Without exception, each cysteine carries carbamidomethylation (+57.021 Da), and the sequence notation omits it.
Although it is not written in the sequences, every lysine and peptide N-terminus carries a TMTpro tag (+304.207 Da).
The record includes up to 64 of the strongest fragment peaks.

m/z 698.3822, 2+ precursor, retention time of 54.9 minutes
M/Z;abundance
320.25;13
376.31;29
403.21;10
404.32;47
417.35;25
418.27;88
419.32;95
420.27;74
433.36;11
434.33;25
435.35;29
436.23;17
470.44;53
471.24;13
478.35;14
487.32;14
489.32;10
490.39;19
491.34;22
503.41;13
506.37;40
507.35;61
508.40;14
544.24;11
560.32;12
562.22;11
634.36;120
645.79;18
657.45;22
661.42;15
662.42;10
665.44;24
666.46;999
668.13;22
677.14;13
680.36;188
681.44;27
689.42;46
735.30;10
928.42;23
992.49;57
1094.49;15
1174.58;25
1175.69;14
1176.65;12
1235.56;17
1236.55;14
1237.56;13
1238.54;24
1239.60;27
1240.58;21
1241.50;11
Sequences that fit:
#1 VGTVTM(ox)GPSAR 0.90
Modified residues: oxidation on M6
Molecular formula: C52[13C]7H103N15[15N]2O19S
Theoretical neutral mass: 1394.7512 Da
Explained intensity: 12%
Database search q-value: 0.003
Organism: Homo sapiens
Matched peaks: a1 (376.31), b1 (404.32), y6 (634.36), prec-H2O++ (689.42), y10 (992.49)

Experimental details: The sample derives from Homo sapiens. Sample details: strain: HEK293; material: streptavidin pulldown of cell lysate; extract: biotinylated proteins (BASU proximity labelling, streptavidin enrichment); mixed conditions: ZIKV sfRNA-BoxB or control RNA motif, Zika virus or mock infection. The proteins had been digested by trypsin. Instrument: Q Exactive HF (fragmentation by CID). MS2 resolution: low (0.5 m/z tolerance).